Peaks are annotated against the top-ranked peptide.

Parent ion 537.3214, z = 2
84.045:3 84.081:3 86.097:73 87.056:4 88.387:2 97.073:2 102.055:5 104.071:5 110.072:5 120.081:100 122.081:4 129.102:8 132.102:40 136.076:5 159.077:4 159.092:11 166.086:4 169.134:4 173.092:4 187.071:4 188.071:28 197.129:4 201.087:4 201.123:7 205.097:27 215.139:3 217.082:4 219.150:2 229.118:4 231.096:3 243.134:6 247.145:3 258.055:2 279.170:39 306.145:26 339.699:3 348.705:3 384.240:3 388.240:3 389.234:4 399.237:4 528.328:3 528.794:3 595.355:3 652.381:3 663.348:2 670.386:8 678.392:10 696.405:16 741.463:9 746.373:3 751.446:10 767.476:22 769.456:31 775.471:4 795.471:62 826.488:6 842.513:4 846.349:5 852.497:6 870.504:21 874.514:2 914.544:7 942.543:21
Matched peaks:
mz,ion
132.102,y1
279.170,y2
243.134,b2
399.237,b3
595.355,b5
696.405,b6
348.705,b6 2+
795.471,b7
942.543,b8
678.392,b6-H2O
339.699,b6-H2O 2+
389.234,b7-H2O 2+
215.139,a2
767.476,a7
914.544,a8
169.134,internal PV-CO
197.129,internal PV
201.123,internal VT
219.150,internal VF-CO
247.145,internal VF
84.045,imm E-H2O
86.097,imm L/I
102.055,imm E
120.081,imm F
Peptide call: IERPVTVFL (0.99)
Mods: none; Chemical formula: C51H84N12O13; Error: +0.2 ppm; Taxon: Homo sapiens; Residues whose order the peaks leave open: I1-E2, P4-V5

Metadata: Taxon: Homo sapiens. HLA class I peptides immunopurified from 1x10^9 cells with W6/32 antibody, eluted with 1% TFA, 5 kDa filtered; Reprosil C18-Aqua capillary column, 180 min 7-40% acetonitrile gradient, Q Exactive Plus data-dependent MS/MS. The sample: strain: HMy2.C1R transfected with HLA-B*40:02; material: B lymphoblastoid cells; extract: HLA class I-bound peptides (W6/32 immunoaffinity, acid elution). These peptides were analyzed without prior protease digestion. The fragmentation method was HCD.